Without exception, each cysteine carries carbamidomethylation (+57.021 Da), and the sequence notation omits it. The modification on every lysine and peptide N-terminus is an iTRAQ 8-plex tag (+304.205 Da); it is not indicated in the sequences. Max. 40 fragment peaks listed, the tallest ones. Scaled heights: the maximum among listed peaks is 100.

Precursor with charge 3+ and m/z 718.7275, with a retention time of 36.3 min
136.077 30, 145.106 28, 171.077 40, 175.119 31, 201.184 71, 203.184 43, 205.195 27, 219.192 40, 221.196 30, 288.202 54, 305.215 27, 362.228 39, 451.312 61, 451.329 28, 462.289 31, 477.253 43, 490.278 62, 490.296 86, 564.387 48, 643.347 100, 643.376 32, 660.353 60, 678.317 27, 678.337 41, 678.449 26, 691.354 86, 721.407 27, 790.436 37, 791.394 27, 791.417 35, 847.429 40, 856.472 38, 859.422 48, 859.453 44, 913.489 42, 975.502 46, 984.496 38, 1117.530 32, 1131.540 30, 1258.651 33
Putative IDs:
- EDEIQESVEIINK (90%)
Mods: only the fixed ones
Chemical formula: C79[13C]14H156N22[15N]2O33
Calculated monoisotopic mass: 2153.1677 Da
Precursor mass error: -3.3 ppm
Share of listed intensity explained: 12%
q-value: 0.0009
From protein: Ornithine aminotransferase (OAT, A0ABI7WPD1)
Residues: 470-482
Neutral mass: 2153.161 Da
Ion assignments:
136.077 30 none, 145.106 28 none, 171.077 40 none, 175.119 31 none, 201.184 71 none, 203.184 43 none, 205.195 27 none, 219.192 40 none, 221.196 30 none, 288.202 54 none, 305.215 27 intact tag, 362.228 39 none, 451.312 61 y1, 451.329 28 none, 462.289 31 none, 477.253 43 none, 490.278 62 none, 490.296 86 none, 564.387 48 none, 643.347 100 none, 643.376 32 none, 660.353 60 none, 678.317 27 b3, 678.337 41 none, 678.449 26 y3, 691.354 86 none, 721.407 27 none, 790.436 37 none, 791.394 27 none, 791.417 35 b4, 847.429 40 none, 856.472 38 none, 859.422 48 none, 859.453 44 none, 913.489 42 none, 975.502 46 none, 984.496 38 none, 1117.530 32 b7-H2O, 1131.540 30 none, 1258.651 33 none

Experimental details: The sample was prepared from Felis catus. The sample: time: 7 days post-infection. Proteolytic enzyme: trypsin. Which instrument? TripleTOF 5600.